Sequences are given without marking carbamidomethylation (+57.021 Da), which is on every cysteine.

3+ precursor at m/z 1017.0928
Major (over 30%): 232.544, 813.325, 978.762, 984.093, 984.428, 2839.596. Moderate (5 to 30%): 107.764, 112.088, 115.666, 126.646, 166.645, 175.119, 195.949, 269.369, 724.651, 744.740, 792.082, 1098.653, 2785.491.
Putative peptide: unassigned
Measured neutral mass: 3048.257 Da

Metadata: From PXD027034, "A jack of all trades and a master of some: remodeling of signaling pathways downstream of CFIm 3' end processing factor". Source species: Homo sapiens. Experimental condition: material: cultured cells (cell line). MS used: Q Exactive HF.